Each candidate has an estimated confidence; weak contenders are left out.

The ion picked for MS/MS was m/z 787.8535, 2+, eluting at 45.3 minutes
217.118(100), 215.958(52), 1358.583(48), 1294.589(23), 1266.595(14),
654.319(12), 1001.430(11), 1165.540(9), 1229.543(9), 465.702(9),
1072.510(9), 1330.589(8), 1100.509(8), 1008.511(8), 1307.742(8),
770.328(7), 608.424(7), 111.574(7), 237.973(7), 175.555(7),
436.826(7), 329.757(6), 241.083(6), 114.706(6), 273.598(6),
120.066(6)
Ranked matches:
* VDRPADEM(ox)AVEEPT (prob. 99%)
Modifications: oxidation on M8
Elemental formula: C64H103N17O27S
Theoretical neutral mass: 1573.6930 Da
Intensity explained: 63%
Bonds covered: 7 of 13
Ion assignments: 120.07: y(1); 217.12: y(2); 465.70: b(8)^2+; 654.32: b(6); 1001.43: b(9); 1072.51: a(10); 1100.51: b(10); 1165.54: b(11)-CH4SO; 1229.54: b(11); 1294.59: b(12)-CH4SO; 1330.59: a(12); 1358.58: b(12)

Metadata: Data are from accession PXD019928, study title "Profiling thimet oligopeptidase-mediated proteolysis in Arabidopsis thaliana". Sample species: Arabidopsis thaliana. Conditions of this sample: strain: Col-0; material: leaf (rosette); time: 6 weeks; extract: TCA/acetone extract, SCX peptide enrichment. Protein digestion was performed with trypsin. MS instrument: Q Exactive HF-X.